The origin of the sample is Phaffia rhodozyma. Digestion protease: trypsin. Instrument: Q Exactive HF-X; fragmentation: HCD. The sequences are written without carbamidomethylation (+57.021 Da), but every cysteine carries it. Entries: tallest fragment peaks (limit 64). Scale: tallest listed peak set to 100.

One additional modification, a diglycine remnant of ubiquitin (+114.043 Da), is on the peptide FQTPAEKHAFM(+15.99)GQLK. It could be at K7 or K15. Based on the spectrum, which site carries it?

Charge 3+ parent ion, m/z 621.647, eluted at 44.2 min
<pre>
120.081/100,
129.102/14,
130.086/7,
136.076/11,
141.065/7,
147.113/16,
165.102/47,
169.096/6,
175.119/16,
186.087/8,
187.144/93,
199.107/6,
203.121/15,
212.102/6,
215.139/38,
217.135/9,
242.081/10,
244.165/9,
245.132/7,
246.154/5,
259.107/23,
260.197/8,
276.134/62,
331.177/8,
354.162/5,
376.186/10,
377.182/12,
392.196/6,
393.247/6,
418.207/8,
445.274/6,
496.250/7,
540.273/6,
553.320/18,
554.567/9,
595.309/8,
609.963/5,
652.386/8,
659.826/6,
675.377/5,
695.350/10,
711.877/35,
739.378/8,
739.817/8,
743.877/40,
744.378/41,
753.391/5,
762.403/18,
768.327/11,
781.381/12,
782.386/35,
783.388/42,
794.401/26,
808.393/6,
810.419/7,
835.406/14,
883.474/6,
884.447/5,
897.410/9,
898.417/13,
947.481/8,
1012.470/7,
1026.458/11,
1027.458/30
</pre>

y1 at 147.113, y6 at 739.378 and y8 at 947.481: consistent with K7, not with K15. The modification is located at K7, i.e. FQTPAEK(+114.04)HAFM(+15.99)GQLK.

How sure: 0.99
Ions assigned: 120.081 -> Imm-F, 129.102 -> y1-H2O, 130.086 -> y1-NH3, 147.113 -> y1, 259.107 -> b2-NH3, 260.197 -> y2, 276.134 -> b2, 377.182 -> b3, 445.274 -> y4, 496.250 -> y12^3, 595.309 -> y9^2, 659.826 -> y10^2, 695.350 -> y11^2, 711.877 -> y12-CH4SO^2, 739.378 -> y6, 743.877 -> y12^2, 744.378 -> y12^2 M+1, 762.403 -> y13-CH4SO^2, 794.401 -> y13^2, 810.419 -> y7, 883.474 -> y8-CH4SO, 947.481 -> y8